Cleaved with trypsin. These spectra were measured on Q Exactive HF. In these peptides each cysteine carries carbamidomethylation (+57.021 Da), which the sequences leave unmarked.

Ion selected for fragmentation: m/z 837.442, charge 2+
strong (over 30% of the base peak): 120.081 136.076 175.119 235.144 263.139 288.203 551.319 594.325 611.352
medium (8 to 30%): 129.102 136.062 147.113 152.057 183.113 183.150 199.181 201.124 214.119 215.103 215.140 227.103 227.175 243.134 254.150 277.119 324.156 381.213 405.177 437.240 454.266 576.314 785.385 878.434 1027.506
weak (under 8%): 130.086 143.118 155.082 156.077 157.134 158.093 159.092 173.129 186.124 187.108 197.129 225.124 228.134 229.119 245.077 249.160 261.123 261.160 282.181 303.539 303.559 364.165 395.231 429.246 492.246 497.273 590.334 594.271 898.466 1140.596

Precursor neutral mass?
Neutral mass = 2 × (m/z − 1.00728) = 1672.869 Da.

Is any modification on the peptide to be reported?
No.

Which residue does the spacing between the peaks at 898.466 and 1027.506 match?
They sit 129.040 apart, and that matches glutamate (E) (residue mass 129.043).

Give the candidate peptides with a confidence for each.
YVVTAIEIFEQYAK
Probability correct: 99%

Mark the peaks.
immonium Y 136.076 | a2 235.144 | immonium F 120.081 | b2 263.139 | y1-H2O 129.102 | y2-NH3 201.124 | y1 147.113 | y3 381.213 | int FEQ 405.177 | y6 785.385 | y8 1027.506 | y7 898.466 | y1-NH3 130.086 | y9 1140.596 | y4-NH3 492.246